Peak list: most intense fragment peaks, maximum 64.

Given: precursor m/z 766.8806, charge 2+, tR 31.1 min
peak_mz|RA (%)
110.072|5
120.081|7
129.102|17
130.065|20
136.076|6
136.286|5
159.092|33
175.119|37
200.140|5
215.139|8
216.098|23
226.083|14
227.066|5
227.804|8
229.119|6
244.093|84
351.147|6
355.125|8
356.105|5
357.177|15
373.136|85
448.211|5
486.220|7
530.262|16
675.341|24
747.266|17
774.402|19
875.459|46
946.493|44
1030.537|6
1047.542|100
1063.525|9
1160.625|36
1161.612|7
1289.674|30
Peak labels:
y1: 175.12
IT internal: 215.14
a2: 216.10
b2-H2O: 226.08
b2-NH3: 227.07
b2: 244.09
b3-H2O: 355.13
b3-NH3: 356.11
b3: 373.14
y4: 448.21
b4: 486.22
y6: 675.34
y7: 774.40
y8: 875.46
y9: 946.49
y10: 1047.54
y11: 1160.63
y12: 1289.67
First choice: NEEITATVNLGTDR
Match probability: 99%
Mods: none
Calculated monoisotopic mass: 1531.7478 Da
Error: -0.8 ppm
Bond coverage: 9 of 13
Protein match: Outer membrane efflux protein (MXAN_4176, Q1D4S2)
Residues: 192-205
Precursor neutral mass: 1531.747 Da

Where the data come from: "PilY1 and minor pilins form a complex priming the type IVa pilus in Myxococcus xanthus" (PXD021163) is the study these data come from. The biological material was derived from Myxococcus xanthus DK 1622. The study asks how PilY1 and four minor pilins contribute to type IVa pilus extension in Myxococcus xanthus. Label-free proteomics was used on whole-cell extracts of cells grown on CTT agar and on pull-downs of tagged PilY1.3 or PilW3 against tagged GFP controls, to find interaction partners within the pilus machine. Sample details: strain: DK1622 derivative. Proteins were subjected to digestion with trypsin. Measurements were performed with Q Exactive as the instrument.